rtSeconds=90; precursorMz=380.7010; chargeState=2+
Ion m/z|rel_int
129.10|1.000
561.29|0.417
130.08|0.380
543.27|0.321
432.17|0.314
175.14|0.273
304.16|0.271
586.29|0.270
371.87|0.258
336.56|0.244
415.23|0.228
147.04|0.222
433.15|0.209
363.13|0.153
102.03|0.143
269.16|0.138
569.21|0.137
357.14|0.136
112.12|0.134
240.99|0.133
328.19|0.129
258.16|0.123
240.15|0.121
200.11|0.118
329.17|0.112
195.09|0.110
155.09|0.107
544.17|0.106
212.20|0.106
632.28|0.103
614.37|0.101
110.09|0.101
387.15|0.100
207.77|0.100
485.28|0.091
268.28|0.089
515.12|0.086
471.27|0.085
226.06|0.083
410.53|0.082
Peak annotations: y1+ +R 175.14, y2+ +E 304.16, y3+ +K 432.17, y4+ +E 561.29, y5+ +A 632.28, b2+ +AG 129.10, b3+ +A 200.11, b6+ +EKE 586.29, y3-NH3+ 415.23, y5-H2O+ 614.37, p-H2O++ 371.87
First choice: AGAEKER
P(correct): 98%
Chemical formula: C30H53N11O12; Calculated mass: 759.3875 Da; Bond coverage: 5 of 6; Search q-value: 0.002; Residues whose order the peaks leave open: A1-G2

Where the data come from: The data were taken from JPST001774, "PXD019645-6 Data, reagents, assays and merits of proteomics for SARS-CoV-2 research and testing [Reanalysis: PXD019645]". Proteins were subjected to digestion with trypsin. These spectra were measured on Orbitrap Fusion Lumos. Fragments were measured at unit resolution, so match them within 0.5 m/z.